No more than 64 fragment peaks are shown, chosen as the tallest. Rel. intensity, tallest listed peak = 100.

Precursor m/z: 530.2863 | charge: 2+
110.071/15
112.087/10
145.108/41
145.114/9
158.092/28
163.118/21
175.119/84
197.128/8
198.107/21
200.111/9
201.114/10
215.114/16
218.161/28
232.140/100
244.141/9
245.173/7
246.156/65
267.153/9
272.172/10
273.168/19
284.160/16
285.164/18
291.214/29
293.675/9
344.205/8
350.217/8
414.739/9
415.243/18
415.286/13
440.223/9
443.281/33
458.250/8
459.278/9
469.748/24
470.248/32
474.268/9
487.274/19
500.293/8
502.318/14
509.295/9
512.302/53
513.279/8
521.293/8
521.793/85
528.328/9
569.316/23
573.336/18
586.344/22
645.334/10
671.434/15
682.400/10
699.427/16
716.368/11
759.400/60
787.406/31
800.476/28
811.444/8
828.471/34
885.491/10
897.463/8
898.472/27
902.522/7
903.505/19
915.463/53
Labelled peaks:
  175.12 y1 +R
  645.33 y6
  716.37 y7 +A
  787.41 y8 +A
  273.17 b1 +(itraq4)-Q
  344.21 b2 +A
  415.24 b3 +A
  528.33 b4 +L
  158.09 y1-NH3
  245.17 a1
  112.09 imm R-NH3
  145.11 whole tag
Likeliest peptide: (itraq4)-QAALAGNDR
Probability: 98%
Monoisotopic mass: 1058.5591 Da; Cleavages seen: 5 of 8; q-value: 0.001; Source protein: Golgi membrane protein 1 (Golm1, Q91XA2); Taxon: Mus musculus; Observed mass: 1058.558 Da; Order not shown by the fragments: A5-D8

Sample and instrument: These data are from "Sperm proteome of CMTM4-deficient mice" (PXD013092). The sample was obtained from Mus musculus. The sample: material: sperm; itraq mix: Cmtm4 knockout and wild type. The proteins underwent trypsin digestion. Tandem mass spectra were obtained on Q Exactive.